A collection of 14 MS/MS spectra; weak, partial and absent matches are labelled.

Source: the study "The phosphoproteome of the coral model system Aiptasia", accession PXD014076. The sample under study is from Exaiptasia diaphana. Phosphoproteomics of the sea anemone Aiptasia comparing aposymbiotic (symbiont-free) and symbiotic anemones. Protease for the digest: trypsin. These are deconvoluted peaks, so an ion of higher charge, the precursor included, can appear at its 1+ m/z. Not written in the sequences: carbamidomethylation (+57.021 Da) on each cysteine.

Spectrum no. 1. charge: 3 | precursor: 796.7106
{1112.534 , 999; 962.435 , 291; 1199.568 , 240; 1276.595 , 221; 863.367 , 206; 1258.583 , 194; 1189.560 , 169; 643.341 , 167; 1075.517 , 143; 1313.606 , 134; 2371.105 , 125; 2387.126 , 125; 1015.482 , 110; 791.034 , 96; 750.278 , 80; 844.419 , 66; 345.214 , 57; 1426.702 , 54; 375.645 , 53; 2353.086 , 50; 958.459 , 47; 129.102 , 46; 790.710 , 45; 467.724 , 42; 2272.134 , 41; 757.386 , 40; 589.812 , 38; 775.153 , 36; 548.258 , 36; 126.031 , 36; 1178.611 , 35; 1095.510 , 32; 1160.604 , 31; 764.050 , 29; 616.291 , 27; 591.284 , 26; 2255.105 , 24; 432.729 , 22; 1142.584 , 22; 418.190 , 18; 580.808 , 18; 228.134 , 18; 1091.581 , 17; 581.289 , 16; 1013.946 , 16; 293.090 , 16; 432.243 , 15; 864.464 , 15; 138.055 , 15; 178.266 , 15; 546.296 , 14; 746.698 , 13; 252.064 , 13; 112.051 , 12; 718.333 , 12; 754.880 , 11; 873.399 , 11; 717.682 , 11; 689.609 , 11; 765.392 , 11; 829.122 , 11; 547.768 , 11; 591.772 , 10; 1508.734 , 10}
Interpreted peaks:
129.102 → y1-H2O
228.134 → int LN
293.090 → b2-NH3
345.214 → y3
375.645 → b6++
432.243 → y4
432.729 → b8-H3PO4++
546.296 → y5
547.768 → y11-H2O++
548.258 → y11-NH3++
589.812 → b11-H3PO4++
591.284 → y12-H2O++
591.772 → y12-NH3++
643.341 → y6
750.278 → b6
754.880 → y15-NH3++
757.386 → y7
764.050 → precursor-H3PO4+++
765.392 → b7-H3PO4
790.710 → precursor-H2O+++
791.034 → precursor-NH3+++
844.419 → y8
863.367 → b7
864.464 → b8-H3PO4
873.399 → b16++
958.459 → y9
962.435 → b8
1013.946 → b19-NH3++
1015.482 → y10
1075.517 → b9
1091.581 → b10-H3PO4
1095.510 → y11-NH3
1112.534 → y11
1178.611 → b11-H3PO4
1189.560 → b10
1199.568 → y12
1258.583 → b11-H2O
1276.595 → b11
1313.606 → y13
1426.702 → y14
1508.734 → y15-NH3
Sequence: KT(ph)SSEHIVLNSPGNSNPNSPTK
P(correct): 40%
Lower-ranked matches: KTSS(ph)EHIVLNSPGNSNPNSPTK [30%]; KTS(ph)SEHIVLNSPGNSNPNSPTK [25%]
Observed mass: 2387.110 Da

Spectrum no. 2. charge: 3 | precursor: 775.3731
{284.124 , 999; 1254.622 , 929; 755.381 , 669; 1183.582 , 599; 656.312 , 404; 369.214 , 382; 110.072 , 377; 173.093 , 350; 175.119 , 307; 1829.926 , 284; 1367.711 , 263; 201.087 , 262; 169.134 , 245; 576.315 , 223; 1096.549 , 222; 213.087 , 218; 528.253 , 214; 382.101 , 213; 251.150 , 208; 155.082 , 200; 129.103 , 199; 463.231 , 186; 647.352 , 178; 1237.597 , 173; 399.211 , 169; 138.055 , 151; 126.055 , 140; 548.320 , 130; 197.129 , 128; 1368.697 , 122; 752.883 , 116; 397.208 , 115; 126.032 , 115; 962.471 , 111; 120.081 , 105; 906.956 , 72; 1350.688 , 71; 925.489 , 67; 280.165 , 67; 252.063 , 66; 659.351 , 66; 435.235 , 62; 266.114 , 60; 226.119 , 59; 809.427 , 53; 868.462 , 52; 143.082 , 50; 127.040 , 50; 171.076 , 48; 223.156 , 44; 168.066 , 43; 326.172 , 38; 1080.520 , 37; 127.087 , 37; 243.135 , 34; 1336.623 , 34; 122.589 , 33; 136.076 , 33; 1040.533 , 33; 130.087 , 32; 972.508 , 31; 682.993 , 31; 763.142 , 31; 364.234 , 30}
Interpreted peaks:
110.072 → immonium H
173.093 → a2
175.119 → y1
201.087 → b2
213.087 → int PD
223.156 → int IH-CO
251.150 → int IH
284.124 → b3-H3PO4
326.172 → int LPD
364.234 → int IHL
382.101 → b3
397.208 → b4-H3PO4
399.211 → y3
463.231 → int PDIH
528.253 → y4
576.315 → int PDIHL
647.352 → int PDIHLA
656.312 → y5
752.883 → y14++
755.381 → y6
809.427 → y15++
868.462 → y7
906.956 → y17-NH3++
925.489 → y8
972.508 → b9-H3PO4
1096.549 → y10
1183.582 → y11
1237.597 → y12-NH3
1254.622 → y12
1350.688 → y13-NH3
1367.711 → y13
1829.926 → y17
Sequence: AET(ph)LPDIHLASGNGIVQESHR
P(correct): 99%
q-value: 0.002; Observed mass: 2323.097 Da

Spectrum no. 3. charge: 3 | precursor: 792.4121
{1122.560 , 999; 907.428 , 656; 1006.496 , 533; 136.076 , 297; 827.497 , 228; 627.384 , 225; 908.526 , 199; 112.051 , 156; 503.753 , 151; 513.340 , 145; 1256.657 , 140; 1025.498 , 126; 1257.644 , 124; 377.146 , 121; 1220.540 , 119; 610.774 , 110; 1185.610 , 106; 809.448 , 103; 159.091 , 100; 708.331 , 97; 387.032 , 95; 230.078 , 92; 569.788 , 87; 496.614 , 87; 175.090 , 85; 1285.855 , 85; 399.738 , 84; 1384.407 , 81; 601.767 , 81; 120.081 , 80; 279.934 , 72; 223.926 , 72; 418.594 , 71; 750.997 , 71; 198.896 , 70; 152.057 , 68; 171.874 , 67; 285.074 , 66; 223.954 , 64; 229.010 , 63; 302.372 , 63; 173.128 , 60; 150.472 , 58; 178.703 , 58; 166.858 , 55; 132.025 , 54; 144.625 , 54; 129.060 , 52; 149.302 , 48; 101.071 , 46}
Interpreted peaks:
101.071 → immonium Q
503.753 → b9++
513.340 → y5
627.384 → y6
708.331 → b6
809.448 → b8-H3PO4
827.497 → y8
907.428 → b8
908.526 → b9-H3PO4
1006.496 → b9
1185.610 → y11
1256.657 → y12
Sequence: KIS(ph)ADLAQVLADNETVNPLGVK
P(correct): 90%
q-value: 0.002; Observed mass: 2374.214 Da

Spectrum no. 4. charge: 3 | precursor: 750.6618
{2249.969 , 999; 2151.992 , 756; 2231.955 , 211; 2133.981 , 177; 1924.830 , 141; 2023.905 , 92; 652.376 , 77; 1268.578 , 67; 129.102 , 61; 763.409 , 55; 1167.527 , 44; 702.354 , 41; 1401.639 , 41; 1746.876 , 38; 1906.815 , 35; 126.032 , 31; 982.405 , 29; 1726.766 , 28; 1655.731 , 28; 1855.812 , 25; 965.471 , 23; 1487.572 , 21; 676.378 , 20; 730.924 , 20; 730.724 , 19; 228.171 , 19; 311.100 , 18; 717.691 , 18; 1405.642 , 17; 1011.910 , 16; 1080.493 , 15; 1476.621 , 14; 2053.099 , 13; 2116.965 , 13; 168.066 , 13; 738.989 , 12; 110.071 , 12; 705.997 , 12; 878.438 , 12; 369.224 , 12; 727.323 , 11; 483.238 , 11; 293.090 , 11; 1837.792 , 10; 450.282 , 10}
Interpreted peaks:
110.071 → immonium H
228.171 → b2
450.282 → y3
483.238 → y8++
676.378 → y5
763.409 → y6
878.438 → y7
965.471 → y8
982.405 → b8
1011.910 → y17++
1080.493 → y9
1167.527 → y10
1268.578 → y11
1405.642 → y12
1476.621 → b14-H3PO4
1487.572 → b13
1655.731 → y14
1726.766 → y15
1837.792 → y16-H2O
1855.812 → y16
1924.830 → y17-H3PO4
2023.905 → y18-H3PO4
2249.969 → precursor
Sequence: KVS(ph)EASYHTSDSDSPEKFR
P(correct): 95%
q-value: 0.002; Observed mass: 2248.964 Da

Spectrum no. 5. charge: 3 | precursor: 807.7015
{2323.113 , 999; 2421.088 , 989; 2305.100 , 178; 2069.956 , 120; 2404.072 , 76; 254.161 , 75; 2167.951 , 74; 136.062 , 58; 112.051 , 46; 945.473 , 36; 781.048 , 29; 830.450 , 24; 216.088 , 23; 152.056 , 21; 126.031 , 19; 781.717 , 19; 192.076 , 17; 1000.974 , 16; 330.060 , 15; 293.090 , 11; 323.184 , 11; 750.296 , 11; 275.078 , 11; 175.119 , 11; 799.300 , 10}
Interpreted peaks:
175.119 → y1
254.161 → b2
323.184 → b3-H3PO4
830.450 → y6
945.473 → y7
1000.974 → y17++
2069.956 → y18-H3PO4
2167.951 → y18
2421.088 → precursor
Sequence: RPS(ph)SGNNNLNNIDDEQLRER
P(correct): 85%
Lower-ranked matches: none of these [15%]
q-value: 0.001; Observed mass: 2420.083 Da

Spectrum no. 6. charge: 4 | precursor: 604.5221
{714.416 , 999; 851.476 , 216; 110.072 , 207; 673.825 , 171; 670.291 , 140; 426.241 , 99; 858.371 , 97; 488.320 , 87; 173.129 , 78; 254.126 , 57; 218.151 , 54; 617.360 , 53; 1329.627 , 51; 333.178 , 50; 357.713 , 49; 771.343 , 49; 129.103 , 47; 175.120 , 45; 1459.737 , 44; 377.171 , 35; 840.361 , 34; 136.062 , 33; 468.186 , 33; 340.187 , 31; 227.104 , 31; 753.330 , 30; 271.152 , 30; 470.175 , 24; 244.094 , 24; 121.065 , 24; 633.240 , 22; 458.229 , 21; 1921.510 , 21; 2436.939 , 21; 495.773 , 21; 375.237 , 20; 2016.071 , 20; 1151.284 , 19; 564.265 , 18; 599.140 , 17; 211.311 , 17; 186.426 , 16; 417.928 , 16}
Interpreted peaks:
110.072 → immonium H
175.120 → y1
227.104 → int PE
244.094 → int NE
254.126 → b2-NH3
271.152 → b2
340.187 → int PEI
357.713 → y6++
375.237 → y3
426.241 → y7++
488.320 → y4
617.360 → y5
670.291 → b6-H3PO4
673.825 → y11++
714.416 → y6
771.343 → b7-H3PO4
851.476 → y7
858.371 → b8-H3PO4
1329.627 → y11-NH3
1459.737 → y12
Sequence: NRS(ph)QSDTSLNEDHHPEIISR
P(correct): 50%
Lower-ranked matches: NRSQS(ph)DTSLNEDHHPEIISR [45%]
Observed mass: 2414.059 Da

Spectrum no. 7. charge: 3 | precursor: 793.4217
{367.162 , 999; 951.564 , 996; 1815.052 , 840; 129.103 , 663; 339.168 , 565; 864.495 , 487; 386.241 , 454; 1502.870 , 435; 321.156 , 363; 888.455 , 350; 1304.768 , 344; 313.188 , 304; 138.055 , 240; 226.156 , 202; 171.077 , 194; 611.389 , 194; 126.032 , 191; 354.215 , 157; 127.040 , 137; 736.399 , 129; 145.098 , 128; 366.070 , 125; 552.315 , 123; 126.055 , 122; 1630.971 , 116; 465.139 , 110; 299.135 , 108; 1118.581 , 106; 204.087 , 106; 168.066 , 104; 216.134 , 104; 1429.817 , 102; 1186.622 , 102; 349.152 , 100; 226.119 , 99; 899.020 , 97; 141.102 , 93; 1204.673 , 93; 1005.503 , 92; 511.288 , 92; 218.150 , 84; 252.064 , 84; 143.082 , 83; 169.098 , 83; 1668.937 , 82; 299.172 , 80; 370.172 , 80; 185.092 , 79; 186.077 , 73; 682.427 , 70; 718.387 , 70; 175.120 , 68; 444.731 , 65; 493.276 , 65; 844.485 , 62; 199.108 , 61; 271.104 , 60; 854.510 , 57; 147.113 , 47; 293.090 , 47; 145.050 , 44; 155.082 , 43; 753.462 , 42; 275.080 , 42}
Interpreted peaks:
129.103 → y1-H2O
141.102 → int AP-CO
143.082 → int AA
145.098 → y3++
147.113 → y1
155.082 → int PG
169.098 → int AP
171.077 → a2
185.092 → int PS
199.108 → int PT
216.134 → int SK
218.150 → y2
226.119 → int PGA
226.156 → int KP
313.188 → int PSK
354.215 → int PGAK
366.070 → b3
367.162 → b4-H3PO4
386.241 → y4
465.139 → b4
511.288 → int PSKPT
552.315 → int PTPGAK
611.389 → y6
682.427 → y7
753.462 → y8
854.510 → y9
899.020 → y19-H2O++
951.564 → y10
1304.768 → y14
1502.870 → y16
1630.971 → y17
1815.052 → y19
Sequence: (pyro)-QSS(ph)VVPSKPTPGAKPTAAPKPAAK
P(correct): 75%
Lower-ranked matches: (pyro)-QS(ph)SVVPSKPTPGAKPTAAPKPAAK [25%]
Observed mass: 2377.243 Da

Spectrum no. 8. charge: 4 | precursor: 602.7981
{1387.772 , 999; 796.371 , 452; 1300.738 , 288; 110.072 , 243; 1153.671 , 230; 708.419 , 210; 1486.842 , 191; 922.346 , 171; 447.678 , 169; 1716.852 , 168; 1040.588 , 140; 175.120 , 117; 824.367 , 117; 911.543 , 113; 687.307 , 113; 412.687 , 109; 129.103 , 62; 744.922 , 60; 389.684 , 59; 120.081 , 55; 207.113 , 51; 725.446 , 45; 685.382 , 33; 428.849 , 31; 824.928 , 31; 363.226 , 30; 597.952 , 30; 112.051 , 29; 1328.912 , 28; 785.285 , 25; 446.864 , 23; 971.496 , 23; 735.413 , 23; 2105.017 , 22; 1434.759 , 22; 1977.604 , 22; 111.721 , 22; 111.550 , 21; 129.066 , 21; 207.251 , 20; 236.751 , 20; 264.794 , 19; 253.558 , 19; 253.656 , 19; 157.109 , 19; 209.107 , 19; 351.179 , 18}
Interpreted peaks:
110.072 → immonium H
120.081 → immonium F
157.109 → y1-H2O
175.120 → y1
363.226 → y6++
412.687 → b8-H3PO4++
685.382 → y12-H2O++
687.307 → b7-H3PO4
708.419 → y6-NH3
725.446 → y6
735.413 → y13-NH3++
785.285 → b7
824.367 → b8-H3PO4
911.543 → y8
922.346 → b8
1040.588 → y9
1153.671 → y10
1300.738 → y11
1387.772 → y12
1486.842 → y13
Sequence: S(ph)STRSEGHVSFIESVPVRPTR
P(correct): 30%
Lower-ranked matches: SSTRS(ph)EGHVSFIESVPVRPTR [25%]; SS(ph)TRSEGHVSFIESVPVRPTR [20%]; SST(ph)RSEGHVSFIESVPVRPTR [10%]
Observed mass: 2407.163 Da

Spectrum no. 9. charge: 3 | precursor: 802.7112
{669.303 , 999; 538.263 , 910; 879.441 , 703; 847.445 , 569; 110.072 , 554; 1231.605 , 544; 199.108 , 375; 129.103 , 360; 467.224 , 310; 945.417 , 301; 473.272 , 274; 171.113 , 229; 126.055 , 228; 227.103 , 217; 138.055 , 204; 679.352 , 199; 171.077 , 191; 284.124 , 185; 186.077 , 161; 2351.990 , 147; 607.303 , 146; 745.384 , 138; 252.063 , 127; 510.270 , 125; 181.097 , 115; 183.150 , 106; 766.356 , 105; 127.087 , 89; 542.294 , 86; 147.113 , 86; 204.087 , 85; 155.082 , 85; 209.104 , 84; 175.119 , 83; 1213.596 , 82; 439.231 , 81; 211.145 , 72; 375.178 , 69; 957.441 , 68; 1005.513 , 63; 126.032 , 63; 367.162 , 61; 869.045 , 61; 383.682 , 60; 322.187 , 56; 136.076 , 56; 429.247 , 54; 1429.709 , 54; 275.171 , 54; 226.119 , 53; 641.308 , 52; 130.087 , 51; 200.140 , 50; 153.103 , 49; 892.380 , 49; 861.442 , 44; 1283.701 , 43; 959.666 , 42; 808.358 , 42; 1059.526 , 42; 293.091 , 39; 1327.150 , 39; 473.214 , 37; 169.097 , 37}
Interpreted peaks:
110.072 → immonium H
129.103 → y1-H2O
130.087 → y1-NH3
147.113 → y1
169.097 → int PA
171.113 → int PT-CO
181.097 → int PT-H2O
183.150 → int PL-CO
199.108 → int PT
209.104 → int HA
211.145 → int PL
227.103 → int PE
275.171 → y2
284.124 → int PEG
322.187 → int IHA
383.682 → b7++
439.231 → a4
467.224 → b4
473.214 → y8++
473.272 → y4
510.270 → a5
538.263 → b5
542.294 → y5-H3PO4
641.308 → a6
669.303 → b6
679.352 → y6-H3PO4
766.356 → b7
847.445 → y8-H3PO4
879.441 → b8
945.417 → y8
1005.513 → y10-H3PO4
1059.526 → b10-H2O
1231.605 → y12-H3PO4
1429.709 → y14-H3PO4
Sequence: TDIHAMPLPTPEGTPAHS(ph)PTQK
P(correct): 99%
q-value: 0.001; Observed mass: 2405.112 Da

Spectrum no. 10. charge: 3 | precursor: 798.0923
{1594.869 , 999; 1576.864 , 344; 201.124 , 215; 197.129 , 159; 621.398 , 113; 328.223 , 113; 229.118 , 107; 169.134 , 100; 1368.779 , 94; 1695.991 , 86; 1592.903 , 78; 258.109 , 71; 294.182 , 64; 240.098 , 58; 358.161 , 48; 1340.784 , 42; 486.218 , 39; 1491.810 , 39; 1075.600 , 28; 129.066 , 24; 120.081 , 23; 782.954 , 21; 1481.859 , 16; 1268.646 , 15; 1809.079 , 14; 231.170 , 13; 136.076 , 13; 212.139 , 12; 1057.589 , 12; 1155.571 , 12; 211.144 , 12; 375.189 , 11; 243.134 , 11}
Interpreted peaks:
201.124 → a2
229.118 → b2
231.170 → y2
294.182 → int PPV
328.223 → y3
358.161 → b3
486.218 → b4
621.398 → y6
1695.991 → y17-H3PO4
1809.079 → y18-H3PO4
Sequence: DLEQISVNRPPS(ph)GGKLPPVPVI
P(correct): 45%
Lower-ranked matches: DLEQIS(ph)VNRPPSGGKLPPVPVI [45%]
Observed mass: 2391.255 Da

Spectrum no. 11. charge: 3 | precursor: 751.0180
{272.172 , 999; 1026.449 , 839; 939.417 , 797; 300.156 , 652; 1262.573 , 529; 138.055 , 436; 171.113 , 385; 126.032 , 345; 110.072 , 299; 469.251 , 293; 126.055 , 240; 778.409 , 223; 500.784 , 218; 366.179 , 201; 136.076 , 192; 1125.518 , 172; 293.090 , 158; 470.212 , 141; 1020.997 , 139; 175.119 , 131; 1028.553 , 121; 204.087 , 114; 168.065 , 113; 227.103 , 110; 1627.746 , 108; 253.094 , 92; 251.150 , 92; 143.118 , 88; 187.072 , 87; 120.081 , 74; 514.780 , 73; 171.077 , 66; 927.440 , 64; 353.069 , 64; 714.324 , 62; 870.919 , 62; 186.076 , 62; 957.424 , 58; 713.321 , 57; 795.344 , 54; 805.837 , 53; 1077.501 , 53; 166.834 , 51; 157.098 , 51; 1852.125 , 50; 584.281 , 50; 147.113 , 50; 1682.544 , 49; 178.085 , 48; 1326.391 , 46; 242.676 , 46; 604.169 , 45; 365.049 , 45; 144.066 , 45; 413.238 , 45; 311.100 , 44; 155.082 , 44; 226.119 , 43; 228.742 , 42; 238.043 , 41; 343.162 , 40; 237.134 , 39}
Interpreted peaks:
110.072 → immonium H
143.118 → a2
171.113 → b2
175.119 → y1
187.072 → int GE
227.103 → int PE
237.134 → int HV
251.150 → int HL
253.094 → int DH
272.172 → y2
300.156 → b3
366.179 → int IDH
413.238 → b4
469.251 → y4-H3PO4
470.212 → y8-H3PO4++
514.780 → b9++
584.281 → y5-H3PO4
713.321 → y6-H3PO4
778.409 → b7
870.919 → y15-H3PO4++
939.417 → y8-H3PO4
1026.449 → y9-H3PO4
1028.553 → b9
1125.518 → y10-H3PO4
1262.573 → y11-H3PO4
1627.746 → y14-H3PO4
Sequence: LGEIIDHLHVSPEEDQS(ph)PR
P(correct): 99%
Observed mass: 2250.032 Da

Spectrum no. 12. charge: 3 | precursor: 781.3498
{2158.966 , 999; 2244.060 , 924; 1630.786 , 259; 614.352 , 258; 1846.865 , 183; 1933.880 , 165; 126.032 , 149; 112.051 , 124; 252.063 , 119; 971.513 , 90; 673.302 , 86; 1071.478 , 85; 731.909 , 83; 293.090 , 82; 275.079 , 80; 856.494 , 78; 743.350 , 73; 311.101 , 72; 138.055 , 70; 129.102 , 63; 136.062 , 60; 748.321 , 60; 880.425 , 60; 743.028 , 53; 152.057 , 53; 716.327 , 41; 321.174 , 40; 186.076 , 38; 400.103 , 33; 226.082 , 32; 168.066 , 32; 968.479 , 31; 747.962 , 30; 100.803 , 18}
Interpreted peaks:
129.102 → y1-H2O
321.174 → y3
614.352 → y6
856.494 → y9
880.425 → y17++
971.513 → y10
1071.478 → y20++
1630.786 → y16
1846.865 → y18
Sequence: ISQS(ph)SEGSQNCIDGGKPPVSSK
P(correct): 35%
Lower-ranked matches: IS(ph)QSSEGSQNCIDGGKPPVSSK [35%]; ISQSS(ph)EGSQNCIDGGKPPVSSK [15%]
Observed mass: 2341.028 Da

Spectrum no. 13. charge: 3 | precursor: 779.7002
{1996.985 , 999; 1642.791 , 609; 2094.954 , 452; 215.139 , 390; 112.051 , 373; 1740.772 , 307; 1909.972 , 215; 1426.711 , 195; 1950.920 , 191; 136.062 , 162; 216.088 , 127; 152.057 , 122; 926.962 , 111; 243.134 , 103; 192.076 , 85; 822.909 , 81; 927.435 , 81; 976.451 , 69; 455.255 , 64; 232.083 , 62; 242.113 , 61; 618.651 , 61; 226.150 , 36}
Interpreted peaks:
215.139 → a2
242.113 → int SGP
243.134 → b2
455.255 → y8++
926.962 → y17-H3PO4++
927.435 → y16++
1426.711 → y13-H3PO4
1642.791 → y15-H3PO4
1740.772 → y15
1909.972 → y18-H3PO4
1950.920 → y17
1996.985 → y19-H3PO4
2094.954 → y19
Sequence: EISGPLSEFS(ph)VSDVGNNPRPR
P(correct): 45%
Lower-ranked matches: EISGPLSEFSVS(ph)DVGNNPRPR [40%]; EISGPLS(ph)EFSVSDVGNNPRPR [5%]
Observed mass: 2336.079 Da

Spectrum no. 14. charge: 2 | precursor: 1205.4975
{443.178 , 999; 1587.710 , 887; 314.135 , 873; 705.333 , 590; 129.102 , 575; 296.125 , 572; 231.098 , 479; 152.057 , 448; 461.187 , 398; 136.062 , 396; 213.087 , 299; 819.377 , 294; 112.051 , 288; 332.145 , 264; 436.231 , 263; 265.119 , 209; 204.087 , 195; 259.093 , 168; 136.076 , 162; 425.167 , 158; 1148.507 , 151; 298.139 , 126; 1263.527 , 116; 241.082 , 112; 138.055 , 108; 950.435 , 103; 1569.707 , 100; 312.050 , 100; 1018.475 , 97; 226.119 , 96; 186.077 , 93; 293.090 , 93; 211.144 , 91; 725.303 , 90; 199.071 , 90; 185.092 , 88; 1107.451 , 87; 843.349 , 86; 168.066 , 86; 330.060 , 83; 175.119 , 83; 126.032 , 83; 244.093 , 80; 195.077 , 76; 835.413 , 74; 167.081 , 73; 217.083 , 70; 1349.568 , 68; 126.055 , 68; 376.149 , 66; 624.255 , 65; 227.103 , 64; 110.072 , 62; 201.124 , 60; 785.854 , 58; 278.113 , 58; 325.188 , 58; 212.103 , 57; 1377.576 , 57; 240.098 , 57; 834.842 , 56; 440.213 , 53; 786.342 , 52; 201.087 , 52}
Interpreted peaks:
129.102 → y1-H2O
136.076 → immonium Y
211.144 → int PL
213.087 → b2-H2O
231.098 → b2
244.093 → int EN
265.119 → int YT
314.135 → b3-H2O
325.188 → int PLN
332.145 → b3
440.213 → int PLND
443.178 → b4-H2O
461.187 → b4
624.255 → b5
725.303 → b6
834.842 → y14-NH3++
835.413 → y7
843.349 → y14++
950.435 → y8
1148.507 → y10-H3PO4
1263.527 → y11-H3PO4
1377.576 → y12-H3PO4
1587.710 → y14-H3PO4
Sequence: (ac)-STTEYTPLNDT(ph)DDENTSKEK
P(correct): 60%
Lower-ranked matches: (ac)-STTEYTPLNDTDDENTS(ph)KEK [35%]; (ac)-STTEYTPLNDTDDENT(ph)SKEK [5%]
Observed mass: 2408.980 Da